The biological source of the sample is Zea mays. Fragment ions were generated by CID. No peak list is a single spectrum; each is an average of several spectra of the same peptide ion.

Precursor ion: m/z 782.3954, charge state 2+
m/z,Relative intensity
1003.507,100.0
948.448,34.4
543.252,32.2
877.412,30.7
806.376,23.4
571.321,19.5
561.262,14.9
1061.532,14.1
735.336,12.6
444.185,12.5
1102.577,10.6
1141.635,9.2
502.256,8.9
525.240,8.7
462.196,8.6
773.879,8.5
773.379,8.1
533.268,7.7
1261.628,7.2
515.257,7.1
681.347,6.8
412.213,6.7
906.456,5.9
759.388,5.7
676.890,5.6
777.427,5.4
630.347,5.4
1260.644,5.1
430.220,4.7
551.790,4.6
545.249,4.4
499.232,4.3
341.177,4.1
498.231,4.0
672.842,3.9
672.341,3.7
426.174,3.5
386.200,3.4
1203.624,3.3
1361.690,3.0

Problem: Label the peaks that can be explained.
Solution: 1003.51 = y9; 543.25 = b6-18; 561.26 = b6; 444.19 = b5-18; 1102.58 = y10; 502.26 = y9^2; 462.20 = b5; 773.88 = precursor-17^2; 773.38 = precursor-18^2; 533.27 = a6; 1261.63 = y12 M+1; 681.35 = y13^2; 906.46 = y8; 759.39 = y7; 630.35 = y6; 1260.64 = y12; 551.79 = y10^2; 672.84 = y13-18^2 M+1; 672.34 = y13-18^2; 1203.62 = y11; 1361.69 = y13

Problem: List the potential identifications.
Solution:
- AMTGTVPFEEALAAR 99%

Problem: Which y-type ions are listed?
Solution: y6, y7, y8, y9, y10, y11, y12 and y13.

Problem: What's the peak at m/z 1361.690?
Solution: m/z 1361.690 is assigned as y13, that is, the last 13 residues (TGTVPFEEALAAR), charge 1+.